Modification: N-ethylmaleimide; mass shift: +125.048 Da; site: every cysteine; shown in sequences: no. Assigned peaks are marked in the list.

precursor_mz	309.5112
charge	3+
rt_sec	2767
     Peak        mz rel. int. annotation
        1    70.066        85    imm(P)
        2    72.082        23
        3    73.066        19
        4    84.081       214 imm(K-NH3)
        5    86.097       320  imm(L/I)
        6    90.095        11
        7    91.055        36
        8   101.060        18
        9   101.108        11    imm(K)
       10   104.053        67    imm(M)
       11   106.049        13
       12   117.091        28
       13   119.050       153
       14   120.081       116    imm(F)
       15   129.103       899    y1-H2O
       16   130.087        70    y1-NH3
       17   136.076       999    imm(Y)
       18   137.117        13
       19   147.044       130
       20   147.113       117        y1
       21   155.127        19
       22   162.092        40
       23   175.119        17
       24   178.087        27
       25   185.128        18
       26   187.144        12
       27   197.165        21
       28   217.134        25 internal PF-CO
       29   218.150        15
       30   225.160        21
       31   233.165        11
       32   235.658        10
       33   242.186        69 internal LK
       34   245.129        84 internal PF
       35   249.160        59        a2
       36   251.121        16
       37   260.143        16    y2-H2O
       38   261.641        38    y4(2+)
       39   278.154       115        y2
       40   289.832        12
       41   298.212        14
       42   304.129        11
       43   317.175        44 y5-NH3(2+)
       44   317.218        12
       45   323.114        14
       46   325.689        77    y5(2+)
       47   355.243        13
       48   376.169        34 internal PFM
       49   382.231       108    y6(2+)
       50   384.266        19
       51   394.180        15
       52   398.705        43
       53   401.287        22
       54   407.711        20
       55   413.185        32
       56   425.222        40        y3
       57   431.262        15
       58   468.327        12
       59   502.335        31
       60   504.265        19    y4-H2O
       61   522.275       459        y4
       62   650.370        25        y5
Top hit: YLKPFMK
Estimated confidence: 99%
Competing matches: none in contention
Mods: none
Formula: C46H71N9O9S
Calculated mass: 925.5095 Da
Precursor error: +2.4 ppm
Bonds covered: 6 of 6
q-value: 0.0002
From protein: Acyl-coenzyme A oxidase 1 (Acox1, Q7KML2)
Protein positions: 660-666
Taxon: Drosophila melanogaster
Neutral mass: 925.512 Da
Order not fixed by the main ion series: none

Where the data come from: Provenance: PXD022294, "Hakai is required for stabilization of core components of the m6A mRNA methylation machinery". Sample species: Drosophila melanogaster. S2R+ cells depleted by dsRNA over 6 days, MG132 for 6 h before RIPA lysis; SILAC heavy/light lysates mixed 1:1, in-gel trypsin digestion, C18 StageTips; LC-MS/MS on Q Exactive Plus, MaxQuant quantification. Sample details: strain: S2R+; material: cells; silac mix: Hakai knockdown (heavy) vs lacZ control knockdown (light), forward. The protein sample was treated with trypsin for digestion. The mass spectrometer used was Q Exactive Plus, with HCD as the fragmentation method.